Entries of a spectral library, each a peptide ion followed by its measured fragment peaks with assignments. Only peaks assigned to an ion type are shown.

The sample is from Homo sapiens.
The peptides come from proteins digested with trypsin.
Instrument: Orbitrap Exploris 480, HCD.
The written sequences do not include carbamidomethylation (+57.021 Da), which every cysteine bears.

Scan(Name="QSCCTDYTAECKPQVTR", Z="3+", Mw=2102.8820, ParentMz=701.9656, ions={133.043: (33, "immonium C(cam)"), 198.087: (17, "b2-H2O"), 359.104: (19, "b3-NH3"), 544.780: (16, "y9++"), 595.307: (32, "y10++"), 600.346: (100, "y5"), 676.837: (41, "y11++"), 695.967: (94, "prec-H2O+++"), 734.359: (56, "y12++"), 784.876: (63, "y13++"), 864.886: (42, "y14++"), 888.470: (22, "y7"), 944.900: (16, "y15++"), 988.419: (18, "y16++"), 1017.521: (20, "y8"), 1088.554: (21, "y9")})
Probability: 0.99

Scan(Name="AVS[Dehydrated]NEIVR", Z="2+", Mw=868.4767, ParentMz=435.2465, ions={143.118: (79, "a2"), 171.113: (30, "b2"), 175.119: (87, "y1"), 257.162: (12, "y2-NH3"), 274.188: (91, "y2"), 341.191: (20, "y6-H2O++"), 341.681: (19, "y6-NH3++"), 350.194: (17, "y6++"), 387.272: (100, "y3"), 426.732: (68, "prec-NH3++"), 466.193: (24, "b5-NH3"), 483.223: (16, "b5"), 498.304: (31, "y4-H2O"), 516.314: (84, "y4"), 596.308: (17, "b6"), 630.363: (34, "y5"), 699.379: (57, "y6")})
Probability: 0.90

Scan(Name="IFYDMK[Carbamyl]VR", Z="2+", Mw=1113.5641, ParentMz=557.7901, ions={120.081: (54, "immonium F"), 136.076: (26, "immonium Y"), 175.118: (9, "y1"), 233.165: (77, "a2"), 261.159: (27, "b2"), 274.188: (5, "y2"), 406.208: (5, "b3-H2O"), 445.287: (8, "y3"), 576.330: (27, "y4"), 674.327: (8, "y5-NH3"), 691.356: (35, "y5"), 837.392: (21, "y6-NH3"), 854.418: (100, "y6"), 984.461: (7, "y7-NH3"), 1001.488: (31, "y7")})
Probability: 0.90

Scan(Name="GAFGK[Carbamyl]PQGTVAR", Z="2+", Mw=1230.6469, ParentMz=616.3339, ions={120.081: (30, "immonium F"), 175.119: (9, "y1"), 229.129: (3, "y2-NH3"), 276.134: (3, "b3"), 333.153: (5, "b4"), 364.707: (9, "y7++"), 376.200: (4, "internal FGK[Carbamyl]"), 487.230: (10, "b5-NH3"), 503.294: (5, "y5"), 552.301: (3, "y10++"), 631.349: (3, "y6"), 711.382: (3, "y7-NH3"), 728.405: (100, "y7"), 939.494: (4, "y9-NH3"), 956.527: (8, "y9")})
Probability: 0.90

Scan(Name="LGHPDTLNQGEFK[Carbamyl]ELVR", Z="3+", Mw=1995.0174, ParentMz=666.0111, ions={110.071: (40, "immonium H"), 120.081: (54, "immonium F"), 175.119: (46, "y1"), 187.071: (8, "internal GE"), 243.109: (13, "internal NQ"), 274.187: (33, "y2"), 302.150: (8, "b6-H2O++"), 308.171: (58, "b3"), 387.271: (39, "y3"), 409.233: (17, "y6-NH3++"), 417.744: (17, "y6++"), 424.717: (24, "b8++"), 480.233: (12, "b9-NH3++"), 488.746: (22, "b9++"), 508.746: (19, "b10-NH3++"), 516.313: (100, "y4"), 520.251: (10, "b5"), 581.776: (8, "b11++"), 603.288: (17, "b6-H2O"), 621.298: (40, "b6"), 670.392: (39, "y5-NH3"), 687.414: (48, "y5"), 706.388: (9, "a7"), 716.376: (25, "b7-H2O"), 734.381: (68, "b7"), 817.456: (54, "y6-NH3"), 834.480: (89, "y6"), 848.424: (66, "b8"), 946.496: (17, "y7-NH3"), 963.524: (25, "y7"), 976.483: (21, "b9"), 1003.520: (43, "y8-NH3"), 1016.479: (9, "b10-NH3"), 1020.548: (64, "y8"), 1033.502: (21, "b10"), 1131.586: (12, "y9-NH3"), 1145.516: (16, "b11-NH3"), 1148.600: (9, "y9"), 1162.546: (30, "b11"), 1309.624: (10, "b12")})
Probability: 0.90